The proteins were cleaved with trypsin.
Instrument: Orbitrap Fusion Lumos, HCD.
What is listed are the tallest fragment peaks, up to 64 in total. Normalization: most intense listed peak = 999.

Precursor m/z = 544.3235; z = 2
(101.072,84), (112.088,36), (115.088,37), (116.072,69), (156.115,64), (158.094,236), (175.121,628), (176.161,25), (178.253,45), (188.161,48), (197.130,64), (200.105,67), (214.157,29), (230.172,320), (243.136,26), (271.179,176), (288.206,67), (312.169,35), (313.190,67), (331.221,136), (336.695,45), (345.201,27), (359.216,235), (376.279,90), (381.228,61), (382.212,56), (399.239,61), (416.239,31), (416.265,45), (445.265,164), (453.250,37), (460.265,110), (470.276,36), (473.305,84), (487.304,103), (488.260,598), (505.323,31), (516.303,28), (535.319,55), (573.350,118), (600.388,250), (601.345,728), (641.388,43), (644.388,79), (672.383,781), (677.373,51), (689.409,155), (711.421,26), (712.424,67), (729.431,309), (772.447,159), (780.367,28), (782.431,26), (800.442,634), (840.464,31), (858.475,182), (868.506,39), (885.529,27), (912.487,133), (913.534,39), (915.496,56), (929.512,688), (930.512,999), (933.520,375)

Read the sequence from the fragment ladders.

The 2+ precursor ion, m/z 544.3235, has neutral mass 1086.632 Da.

Series: y; read from: C-terminus; start: water plus a proton (19.018):
y1 175.121: +156.103 = R
y2 288.206: +113.085 = L/I
y3 416.265: +128.059 = Q
y4 487.304: +71.039 = A
y5 600.388: +113.084 = L/I
y6 729.431: +129.043 = E
How far from the last y ion to MH+? 358.21 = E with the terminal +229.16

b ions, from the N-terminus, starting at a proton (1.007):
b1 359.216: +358.209 = E with the terminal +229.16
b2 488.260: +129.044 = E
b3 601.345: +113.085 = L/I
b4 672.383: +71.038 = A
b5 800.442: +128.059 = Q
b6 913.534: +113.092 = L/I
Last b ion to MH+ minus water: 156.10 = R

Peptide matched to the spectrum: (tmt)-EELAQLR, computed mass 1086.624 Da. The masses do not tell L from I, so that choice is not read from the ladders.

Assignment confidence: near certain, 99%
What each peak is: 175.121 is y1+, 288.206 is y2+, 416.265 is y3+, 487.304 is y4+, 600.388 is y5+, 729.431 is y6+, 359.216 is b1+, 488.260 is b2+, 601.345 is b3+, 672.383 is b4+, 800.442 is b5+, 913.534 is b6+, 158.094 is y1-NH3+, 271.179 is y2-NH3+, 399.239 is y3-NH3+, 470.276 is y4-NH3+, 711.421 is y6-H2O+, 782.431 is b5-H2O+, 331.221 is a1+, 460.265 is a2+, 573.350 is a3+, 644.388 is a4+, 772.447 is a5+, 885.529 is a6+, 535.319 is parent-H2O++, 200.105 is int(AQ), 243.136 is int(EL), 313.190 is int(LAQ), 101.072 is Q immonium, 112.088 is R-NH3 immonium, 230.172 is whole tag